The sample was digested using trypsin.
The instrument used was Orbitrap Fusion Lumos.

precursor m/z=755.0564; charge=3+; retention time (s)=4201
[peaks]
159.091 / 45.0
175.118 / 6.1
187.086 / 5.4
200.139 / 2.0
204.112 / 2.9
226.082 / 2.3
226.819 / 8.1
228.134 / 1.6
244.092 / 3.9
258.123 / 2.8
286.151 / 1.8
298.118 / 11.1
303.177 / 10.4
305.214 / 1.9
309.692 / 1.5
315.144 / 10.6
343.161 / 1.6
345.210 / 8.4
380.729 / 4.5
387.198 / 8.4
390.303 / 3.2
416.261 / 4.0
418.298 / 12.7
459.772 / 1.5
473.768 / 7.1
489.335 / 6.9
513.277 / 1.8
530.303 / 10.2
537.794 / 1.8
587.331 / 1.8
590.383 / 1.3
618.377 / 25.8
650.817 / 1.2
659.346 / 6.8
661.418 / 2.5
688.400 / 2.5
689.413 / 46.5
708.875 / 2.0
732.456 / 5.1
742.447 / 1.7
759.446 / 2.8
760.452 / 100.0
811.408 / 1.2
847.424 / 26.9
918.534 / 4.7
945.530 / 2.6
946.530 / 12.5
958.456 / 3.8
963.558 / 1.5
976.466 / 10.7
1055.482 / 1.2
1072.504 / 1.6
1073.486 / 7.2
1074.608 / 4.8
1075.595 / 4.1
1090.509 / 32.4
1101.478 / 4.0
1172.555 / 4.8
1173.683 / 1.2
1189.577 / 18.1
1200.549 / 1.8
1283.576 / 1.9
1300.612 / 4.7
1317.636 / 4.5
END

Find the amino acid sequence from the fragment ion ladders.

Converting the precursor at m/z 755.0564 (3+) to neutral mass gives 2262.147 Da.

From the C-terminus, the y series, with water plus one proton (19.018) as its origin:
y1 175.118: +156.100 = R
y 303.177: +128.059 = a gap (could be Q, or A + G, in either order)
y 416.261: +113.084 = L/I
y 530.303: +114.042 = N
y 659.346: +129.043 = E
y 847.424: +188.078 = a gap (could be G + M, or S + T, in either order)
y 976.466: +129.042 = E
y 1090.509: +114.043 = N
y 1189.577: +99.068 = V
y 1317.636: +128.059 = Q
From the final y ion to the full peptide (MH+): 945.52 = a gap, not read here

In the b series, reading runs from the N-terminus and begins at a proton (1.007):
b1 418.298: +417.291 = L/I with the terminal +304.21
b2 489.335: +71.037 = A
b3 618.377: +129.042 = E
b4 689.413: +71.036 = A
b5 760.452: +71.039 = A
b6 946.530: +186.078 = W

Combined: [TMTpro]-LAEAAWQVNE[188.078 Da]ENL[128.059 Da]R. These steps give only the mass of each gap. Each L may be isoleucine.

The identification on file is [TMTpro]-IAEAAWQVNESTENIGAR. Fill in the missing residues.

188.078 = ST (calculated 188.080)
128.059 = GA (calculated 128.059)
Whole peptide: calculated 2262.157 Da, measured 2262.147.

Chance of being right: 0.99
Labelled peaks:
m/z 159.091: immonium W
m/z 175.118: y1
m/z 200.139: QV-CO internal
m/z 226.082: NE-H2O internal
m/z 228.134: QV internal
m/z 244.092: NE internal
m/z 258.123: AW internal
m/z 286.151: y3-NH3
m/z 303.177: y3
m/z 305.214: tag ion
m/z 315.144: WQ internal
m/z 343.161: VNE internal
m/z 390.303: a1
m/z 416.261: y4
m/z 418.298: b1
m/z 489.335: b2
m/z 513.277: y5-NH3
m/z 530.303: y5
m/z 590.383: a3
m/z 618.377: b3
m/z 659.346: y6
m/z 661.418: a4
m/z 689.413: b4
m/z 732.456: a5
m/z 742.447: b5-H2O
m/z 760.452: b5
m/z 847.424: y8
m/z 918.534: a6
m/z 946.530: b6
m/z 958.456: y9-H2O
m/z 976.466: y9
m/z 1072.504: y10-H2O
m/z 1073.486: y10-NH3
m/z 1090.509: y10
m/z 1172.555: y11-NH3
m/z 1189.577: y11
m/z 1300.612: y12-NH3
m/z 1317.636: y12